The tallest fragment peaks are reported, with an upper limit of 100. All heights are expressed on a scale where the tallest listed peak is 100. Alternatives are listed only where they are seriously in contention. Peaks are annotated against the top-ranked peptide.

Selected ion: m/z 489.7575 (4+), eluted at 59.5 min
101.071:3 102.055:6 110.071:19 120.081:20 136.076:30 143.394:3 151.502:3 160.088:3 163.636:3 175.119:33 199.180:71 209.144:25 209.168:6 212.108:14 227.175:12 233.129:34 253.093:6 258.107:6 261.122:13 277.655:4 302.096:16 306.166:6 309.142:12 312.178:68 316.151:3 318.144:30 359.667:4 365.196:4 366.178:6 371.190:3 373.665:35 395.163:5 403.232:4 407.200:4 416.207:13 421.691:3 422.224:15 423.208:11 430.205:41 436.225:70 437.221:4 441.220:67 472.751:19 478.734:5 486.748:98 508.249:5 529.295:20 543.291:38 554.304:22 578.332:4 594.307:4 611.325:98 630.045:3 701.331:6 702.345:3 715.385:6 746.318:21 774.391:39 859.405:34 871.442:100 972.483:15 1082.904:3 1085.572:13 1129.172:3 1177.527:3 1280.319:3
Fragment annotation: y(1) (175.12); y(2) (312.18); y(3) (441.22); y(4) (554.30); y(4)^2 (277.66); y(5) (611.33); y(5)^2 (306.17); y(6) (774.39); y(7) (871.44); y(7)^2 (436.23); b(2) (227.18); b(5) (578.33); b(6) (715.39); b(7)^2 (422.22); b(8) (972.48); b(8)^2 (486.75); b(9) (1085.57); b(9)^2 (543.29); y(3)-H2O (423.21); y(3)-H2O^2 (212.11); b(2)-H2O (209.17); a(2) (199.18); int(PY-CO) (233.13); int(DH) (253.09); int(QE) (258.11); int(PY) (261.12); int(PYG) (318.14); int(LDH) (366.18); int(QEI) (371.19); int(HQEI) (508.25); Q immonium (101.07); E immonium (102.06); H immonium (110.07); Y immonium (136.08)
Top candidate: LLDHVHQEIPYGLEHR
P(correct): 0.99
Mods: none
Chemical formula: C88H134N26O25
Calculated mass: 1955.0013 Da
Mass error: -0.2 ppm
Explained intensity: 75%
Cleavages seen: 12 of 15
Precursor neutral mass: 1955.001 Da

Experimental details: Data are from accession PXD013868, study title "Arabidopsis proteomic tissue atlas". The sample derives from Arabidopsis thaliana. Proteins were cut into peptides with trypsin. Recorded with HCD fragmentation (instrument: Q Exactive HF).